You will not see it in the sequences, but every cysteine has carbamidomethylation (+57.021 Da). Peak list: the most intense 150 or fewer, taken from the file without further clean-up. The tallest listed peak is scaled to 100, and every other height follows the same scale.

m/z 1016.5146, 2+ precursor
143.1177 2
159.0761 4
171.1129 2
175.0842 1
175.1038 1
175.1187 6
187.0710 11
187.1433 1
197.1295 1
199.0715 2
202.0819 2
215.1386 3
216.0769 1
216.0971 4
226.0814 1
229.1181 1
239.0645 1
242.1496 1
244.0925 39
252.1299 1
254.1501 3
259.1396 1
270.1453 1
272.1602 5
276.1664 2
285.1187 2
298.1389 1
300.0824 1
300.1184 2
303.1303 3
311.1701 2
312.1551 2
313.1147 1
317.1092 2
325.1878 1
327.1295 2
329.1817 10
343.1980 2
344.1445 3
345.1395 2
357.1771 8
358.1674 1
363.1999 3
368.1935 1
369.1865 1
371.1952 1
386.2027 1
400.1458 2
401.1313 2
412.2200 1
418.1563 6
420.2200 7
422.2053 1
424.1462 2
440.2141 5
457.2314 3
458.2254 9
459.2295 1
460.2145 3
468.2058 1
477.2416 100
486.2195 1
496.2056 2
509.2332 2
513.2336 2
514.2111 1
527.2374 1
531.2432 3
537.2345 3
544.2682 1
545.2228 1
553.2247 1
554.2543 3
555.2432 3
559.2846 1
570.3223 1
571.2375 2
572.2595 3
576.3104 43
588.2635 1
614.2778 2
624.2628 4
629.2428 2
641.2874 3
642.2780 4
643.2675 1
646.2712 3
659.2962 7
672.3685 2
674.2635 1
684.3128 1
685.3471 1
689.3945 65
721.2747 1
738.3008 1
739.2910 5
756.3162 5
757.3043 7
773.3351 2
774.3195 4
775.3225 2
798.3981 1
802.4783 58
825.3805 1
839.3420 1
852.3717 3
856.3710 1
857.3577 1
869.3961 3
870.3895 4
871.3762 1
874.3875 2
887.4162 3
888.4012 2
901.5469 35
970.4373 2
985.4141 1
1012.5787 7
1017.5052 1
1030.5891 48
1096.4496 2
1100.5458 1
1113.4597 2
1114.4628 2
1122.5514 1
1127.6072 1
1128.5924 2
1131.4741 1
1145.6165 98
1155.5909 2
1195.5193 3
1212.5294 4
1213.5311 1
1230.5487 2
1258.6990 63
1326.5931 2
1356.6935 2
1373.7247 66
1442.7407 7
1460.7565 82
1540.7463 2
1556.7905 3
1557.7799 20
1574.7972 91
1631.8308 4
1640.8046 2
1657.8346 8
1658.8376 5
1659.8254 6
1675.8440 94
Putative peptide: DAGLTNSDIDEVILVGGSTR
Certainty: 99%
Other candidates: none close
Modified residues: none
Formula: C84H142N24O34
Intensity explained: 90%
Bonds covered: 18 of 19
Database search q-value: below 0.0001
Precursor neutral mass: 2031.015 Da
Order taken from the database: D1-A2
Peak assignments: 143.1177: internal-GL-CO, 159.0761: a2, 171.1129: internal-GL, 175.1187: y1, 187.0710: b2, 187.1433: internal-LT-CO, 197.1295: internal-LT-H2O, 202.0819: internal-NS, 215.1386: internal-LT, 216.0971: a3, 226.0814: b3-H2O, 229.1181: internal-DI, 242.1496: internal-AGL, 244.0925: b3, 254.1501: internal-GLT-H2O, 259.1396: y2-NH3, 272.1602: internal-GLT, 276.1664: y2, 285.1187: internal-TNS-H2O, 303.1303: internal-TNS, 317.1092: internal-NSD, 329.1817: a4, 343.1980: internal-AGLT, 344.1445: internal-DID, 357.1771: b4, 363.1999: y3, 386.2027: internal-GLTN, 418.1563: internal-TNSD, 420.2200: y4, 440.2141: b5-H2O, 457.2314: internal-IDEV, 458.2254: b5, 459.2295: b5 isotope, 460.2145: y5-NH3, 477.2416: y5, 554.2543: b6-H2O, 555.2432: b6-NH3, 559.2846: y6-NH3, 576.3104: y6, 641.2874: b7-H2O, 642.2780: b7-NH3, 659.2962: b7, 672.3685: y7-NH3, 689.3945: y7, 756.3162: b8-H2O, 757.3043: b8-NH3, 774.3195: b8, 775.3225: b8 isotope, 802.4783: y8, 869.3961: b9-H2O, 870.3895: b9-NH3, 887.4162: b9, 901.5469: y9, 985.4141: b10-NH3, 1012.5787: y10-H2O, 1030.5891: y10, 1113.4597: b11-H2O, 1114.4628: b11-H2O isotope, 1127.6072: y11-H2O, 1128.5924: y11-NH3, 1131.4741: b11, 1145.6165: y11, 1212.5294: b12-H2O, 1213.5311: b12-H2O isotope, 1230.5487: b12, 1258.6990: y12, 1356.6935: y13-NH3, 1373.7247: y13, 1442.7407: y14-H2O, 1460.7565: y14, 1556.7905: y15-H2O, 1557.7799: y15-NH3, 1574.7972: y15, 1657.8346: y16-H2O, 1658.8376: y16-H2O isotope, 1675.8440: y16

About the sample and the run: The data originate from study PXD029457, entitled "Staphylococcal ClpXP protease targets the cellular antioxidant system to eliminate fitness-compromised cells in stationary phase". The sample was prepared from Staphylococcus aureus. The peptides result from digestion with trypsin. Instrument | Orbitrap Fusion Lumos.